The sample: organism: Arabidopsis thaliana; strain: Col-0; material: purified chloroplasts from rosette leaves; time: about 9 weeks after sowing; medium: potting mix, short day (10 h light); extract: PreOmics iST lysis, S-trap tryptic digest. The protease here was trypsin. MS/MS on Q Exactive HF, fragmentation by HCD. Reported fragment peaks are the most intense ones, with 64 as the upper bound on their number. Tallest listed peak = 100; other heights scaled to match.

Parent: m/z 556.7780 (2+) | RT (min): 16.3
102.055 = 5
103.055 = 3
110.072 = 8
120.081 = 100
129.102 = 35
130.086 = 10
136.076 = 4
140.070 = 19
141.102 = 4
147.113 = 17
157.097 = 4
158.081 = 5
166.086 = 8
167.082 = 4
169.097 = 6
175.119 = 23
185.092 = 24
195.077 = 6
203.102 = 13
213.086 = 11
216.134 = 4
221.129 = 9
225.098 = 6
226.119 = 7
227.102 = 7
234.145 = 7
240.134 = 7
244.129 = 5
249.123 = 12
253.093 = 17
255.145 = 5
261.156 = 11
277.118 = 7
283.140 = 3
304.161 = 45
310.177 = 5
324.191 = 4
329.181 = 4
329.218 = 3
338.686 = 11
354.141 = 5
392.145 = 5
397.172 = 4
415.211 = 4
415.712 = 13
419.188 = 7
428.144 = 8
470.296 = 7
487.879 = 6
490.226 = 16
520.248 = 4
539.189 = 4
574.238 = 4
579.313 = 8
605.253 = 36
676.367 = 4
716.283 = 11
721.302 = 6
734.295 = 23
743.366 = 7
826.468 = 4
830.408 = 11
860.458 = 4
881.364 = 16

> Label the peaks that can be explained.
y1 (147.11), y2 (261.16), y7 (860.46), b2 (253.09), b3 (354.14), y1-H2O (129.10), y1-NH3 (130.09), y2-NH3 (244.13), b5-H2O (574.24), b6-H2O (721.30), a2 (225.10), H immonium (110.07), F immonium (120.08)

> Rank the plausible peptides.
1. DHTHTFINK (prob. 98%)
Apparently also in the isolation window: ETFEDADER (2+, m/z 556.23): y1 (175.12), y2 (304.16), y3 (419.19), y4 (490.23), y5 (605.25), y6 (734.30), y7 (881.36)